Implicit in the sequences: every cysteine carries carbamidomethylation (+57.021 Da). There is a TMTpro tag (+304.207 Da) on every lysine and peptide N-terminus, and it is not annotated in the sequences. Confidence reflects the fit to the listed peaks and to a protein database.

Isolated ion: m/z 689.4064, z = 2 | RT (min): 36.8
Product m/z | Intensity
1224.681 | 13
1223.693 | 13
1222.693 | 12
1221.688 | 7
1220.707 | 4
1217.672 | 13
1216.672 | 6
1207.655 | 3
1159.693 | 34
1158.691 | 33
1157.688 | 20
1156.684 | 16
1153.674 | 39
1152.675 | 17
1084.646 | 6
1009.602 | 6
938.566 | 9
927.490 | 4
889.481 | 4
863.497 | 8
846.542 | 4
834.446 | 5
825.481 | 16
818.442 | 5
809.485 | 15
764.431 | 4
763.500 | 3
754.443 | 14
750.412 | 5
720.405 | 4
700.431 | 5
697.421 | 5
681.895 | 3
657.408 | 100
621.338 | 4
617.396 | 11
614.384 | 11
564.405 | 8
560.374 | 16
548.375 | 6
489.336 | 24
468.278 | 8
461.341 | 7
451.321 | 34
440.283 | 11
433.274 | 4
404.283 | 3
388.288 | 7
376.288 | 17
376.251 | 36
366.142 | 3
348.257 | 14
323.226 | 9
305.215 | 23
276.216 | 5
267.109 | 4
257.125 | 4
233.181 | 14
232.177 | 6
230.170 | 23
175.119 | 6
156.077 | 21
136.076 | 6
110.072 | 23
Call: AIAGM[Oxidation]YK, 95%
PTMs: oxidation on M5
Molecular formula: C50[13C]14H106N10[15N]4O16S
Precursor mass error: -0.0 ppm
Protein match: Protein PRRC1 (PRRC1, Q96M27)
Residues: 431-437
Protein's organism: Homo sapiens
Precursor neutral mass: 1376.798 Da
Assignments: 136.076 [Y immonium], 305.215 [intact tag], 348.257 [a1], 376.251 [b1], 451.321 [y1], 461.341 [a2], 489.336 [b2], 560.374 [b3], 614.384 [y2], 617.396 [b4], 657.408 [prec-CH4SO++], 697.421 [y3-CH4SO], 700.431 [b5-CH4SO], 754.443 [y4-CH4SO], 764.431 [b5], 818.442 [y4], 825.481 [y5-CH4SO], 863.497 [b6-CH4SO], 889.481 [y5], 927.490 [b6], 938.566 [y6-CH4SO]

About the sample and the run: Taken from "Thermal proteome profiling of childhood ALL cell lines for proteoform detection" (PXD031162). The sample was sourced from Homo sapiens. Experimental condition: material: cells; health: childhood B cell precursor acute lymphoblastic leukemia; extract: soluble protein after heat treatment; fraction: 55. The sample was digested using trypsin. Spectra were acquired by HCD fragmentation; the instrument was Q Exactive HF.